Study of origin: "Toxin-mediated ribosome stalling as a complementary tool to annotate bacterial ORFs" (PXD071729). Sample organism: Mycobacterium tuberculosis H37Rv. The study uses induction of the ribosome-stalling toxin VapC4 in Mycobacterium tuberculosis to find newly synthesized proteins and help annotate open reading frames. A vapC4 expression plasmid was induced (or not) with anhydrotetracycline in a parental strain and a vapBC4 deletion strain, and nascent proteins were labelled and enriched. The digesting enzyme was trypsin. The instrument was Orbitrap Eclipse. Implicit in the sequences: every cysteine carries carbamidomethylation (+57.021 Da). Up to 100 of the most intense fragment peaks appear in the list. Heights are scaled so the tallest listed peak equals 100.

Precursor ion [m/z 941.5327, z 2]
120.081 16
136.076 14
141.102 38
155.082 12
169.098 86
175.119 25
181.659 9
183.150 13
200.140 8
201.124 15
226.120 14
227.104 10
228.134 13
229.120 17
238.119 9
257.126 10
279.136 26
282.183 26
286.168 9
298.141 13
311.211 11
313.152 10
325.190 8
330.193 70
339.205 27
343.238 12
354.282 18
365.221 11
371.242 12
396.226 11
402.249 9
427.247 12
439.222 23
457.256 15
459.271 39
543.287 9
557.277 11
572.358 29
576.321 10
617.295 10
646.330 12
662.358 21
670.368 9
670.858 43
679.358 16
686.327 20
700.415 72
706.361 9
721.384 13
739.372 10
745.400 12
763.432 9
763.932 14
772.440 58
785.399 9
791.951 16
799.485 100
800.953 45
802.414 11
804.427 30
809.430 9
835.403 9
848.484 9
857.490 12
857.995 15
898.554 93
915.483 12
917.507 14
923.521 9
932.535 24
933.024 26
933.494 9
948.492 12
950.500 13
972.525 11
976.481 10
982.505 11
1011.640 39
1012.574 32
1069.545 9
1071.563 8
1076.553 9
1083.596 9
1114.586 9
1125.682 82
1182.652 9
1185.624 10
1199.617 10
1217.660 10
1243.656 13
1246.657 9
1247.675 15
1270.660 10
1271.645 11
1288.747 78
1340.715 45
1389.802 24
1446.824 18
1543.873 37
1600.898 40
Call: PAIGPGTYNLVVQLGNLR
P(correct): 99%
Not ruled out: -
Mods: none | Calculated monoisotopic mass: 1881.0472 Da | Precursor error: +1.9 ppm | Intensity explained: 57% | Bonds covered: 15 of 17 | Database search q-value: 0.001 | Protein match: Probable conserved membrane protein (Rv3587c, O53572) | Protein positions: 211-228
Assignments: 136.076 is Imm-Y | 141.102 is a2 | 155.082 is internal-GP | 169.098 is b2 | 175.119 is y1 | 200.140 is internal-NL-CO | 228.134 is internal-NL | 282.183 is b3 | 311.211 is a4 | 313.152 is internal-GPGT | 325.190 is internal-IGPG | 339.205 is b4 | 402.249 is y3 | 459.271 is y4 | 572.358 is y5 | 576.321 is b7-H2O | 700.415 is y6 | 763.432 is y14-H2O++ | 763.932 is y14-NH3++ | 772.440 is y14++ | 791.951 is y15-H2O++ | 799.485 is y7 | 800.953 is y15++ | 848.484 is y16-H2O++ | 857.490 is y16++ | 857.995 is y16++ iso1 | 898.554 is y8 | 932.535 is precursor-H2O++ | 933.024 is precursor-NH3++ | 1011.640 is y9 | 1083.596 is b11 | 1125.682 is y10 | 1182.652 is b12 | 1288.747 is y11 | 1389.802 is y12 | 1446.824 is y13 | 1543.873 is y14 | 1600.898 is y15